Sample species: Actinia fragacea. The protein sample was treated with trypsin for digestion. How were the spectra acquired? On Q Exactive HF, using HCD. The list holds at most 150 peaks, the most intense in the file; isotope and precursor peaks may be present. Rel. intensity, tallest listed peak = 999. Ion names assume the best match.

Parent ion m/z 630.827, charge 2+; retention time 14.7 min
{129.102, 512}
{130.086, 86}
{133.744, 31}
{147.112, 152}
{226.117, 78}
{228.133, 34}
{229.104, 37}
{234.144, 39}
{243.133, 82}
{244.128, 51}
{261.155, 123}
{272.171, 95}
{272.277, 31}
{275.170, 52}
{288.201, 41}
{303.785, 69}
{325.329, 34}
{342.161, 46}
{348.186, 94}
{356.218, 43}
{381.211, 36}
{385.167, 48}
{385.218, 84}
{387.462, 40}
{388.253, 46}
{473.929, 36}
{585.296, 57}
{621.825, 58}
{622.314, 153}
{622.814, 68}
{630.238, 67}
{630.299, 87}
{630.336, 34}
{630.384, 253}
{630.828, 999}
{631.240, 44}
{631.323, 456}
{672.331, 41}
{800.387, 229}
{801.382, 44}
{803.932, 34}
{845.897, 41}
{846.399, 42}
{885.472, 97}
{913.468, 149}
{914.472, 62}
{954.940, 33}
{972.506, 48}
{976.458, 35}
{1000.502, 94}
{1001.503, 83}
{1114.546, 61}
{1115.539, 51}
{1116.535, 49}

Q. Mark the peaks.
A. 147.11 = y1, 261.16 = y2, 348.19 = y3, 385.22 = b3, 585.30 = b5, 672.33 = b6, 800.39 = b7, 913.47 = b8, 1000.50 = b9, 1114.55 = b10, 129.10 = y1-H2O, 130.09 = y1-NH3, 244.13 = y2-NH3, 885.47 = a8, 972.51 = a9, 621.83 = parent-H2O++, 622.31 = parent-NH3++, 630.83 = parent++, 622.81 = parent-NH3++ iso1, 914.47 = b8 iso1, 1001.50 = b9 iso1

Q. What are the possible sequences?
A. RIDAESQLSNK
ID confidence: confident

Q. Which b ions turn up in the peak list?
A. b3, b5, b6, b7, b8, b9 and b10.

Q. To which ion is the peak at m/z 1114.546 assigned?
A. Ion: b10. m/z: 1114.546. Corresponds to the first 10 residues (RIDAESQLSN), charge 1+.

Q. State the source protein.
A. Growth factor receptor-bound protein 2-like (LOC116291199, A0A6P8HEP0, Actinia tenebrosa), residues 67 to 77.

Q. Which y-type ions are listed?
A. y1, y2 and y3.